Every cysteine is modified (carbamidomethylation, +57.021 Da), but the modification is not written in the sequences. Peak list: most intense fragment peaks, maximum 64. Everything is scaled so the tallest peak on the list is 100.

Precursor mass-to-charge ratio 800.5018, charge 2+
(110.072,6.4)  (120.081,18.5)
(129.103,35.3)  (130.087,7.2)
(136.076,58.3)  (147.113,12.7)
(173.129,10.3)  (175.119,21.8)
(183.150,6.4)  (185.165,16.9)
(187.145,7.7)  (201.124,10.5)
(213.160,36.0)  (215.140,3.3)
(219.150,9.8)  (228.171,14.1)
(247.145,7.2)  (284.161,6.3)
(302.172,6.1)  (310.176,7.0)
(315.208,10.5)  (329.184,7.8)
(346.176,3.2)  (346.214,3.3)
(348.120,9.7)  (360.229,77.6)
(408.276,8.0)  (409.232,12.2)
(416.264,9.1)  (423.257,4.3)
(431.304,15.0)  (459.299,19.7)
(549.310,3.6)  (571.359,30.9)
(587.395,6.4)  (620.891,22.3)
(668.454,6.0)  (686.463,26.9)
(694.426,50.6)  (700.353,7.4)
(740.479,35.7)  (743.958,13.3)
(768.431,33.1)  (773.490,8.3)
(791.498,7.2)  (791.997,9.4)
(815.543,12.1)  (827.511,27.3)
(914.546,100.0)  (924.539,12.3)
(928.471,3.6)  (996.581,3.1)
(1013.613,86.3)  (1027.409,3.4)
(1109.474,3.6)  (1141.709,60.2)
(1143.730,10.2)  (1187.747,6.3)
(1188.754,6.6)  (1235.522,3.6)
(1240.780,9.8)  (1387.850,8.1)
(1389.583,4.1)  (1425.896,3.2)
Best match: IVFVKVSSPKVLQR (secure)
Formula: C75H130N20O18 | Error: +1.2 ppm | Share of listed intensity explained: 69% | Protein match: Voltage-dependent L-type calcium channel subunit beta-3 (CACNB3, P54284) | Organism: Homo sapiens
Identified fragments: {"175.119": "y1", "416.264": "y3", "740.479": "y6", "827.511": "y7", "914.546": "y8", "1013.613": "y9", "1141.709": "y10", "571.359": "y10++", "1240.780": "y11", "620.891": "y11++", "1387.850": "y12", "694.426": "y12++", "743.958": "y13++", "213.160": "b2", "360.229": "b3", "459.299": "b4", "587.395": "b5", "686.463": "b6", "773.490": "b7", "1425.896": "b13", "996.581": "y9-NH3", "668.454": "b6-H2O", "185.165": "a2", "431.304": "a4", "791.498": "prec-H2O++", "791.997": "prec-NH3++", "219.150": "internal VF-CO", "228.171": "internal VK", "247.145": "internal VF", "346.214": "internal VFV", "120.081": "Imm-F"}

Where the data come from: The origin of the sample is Homo sapiens. Ion dissociation was performed by HCD.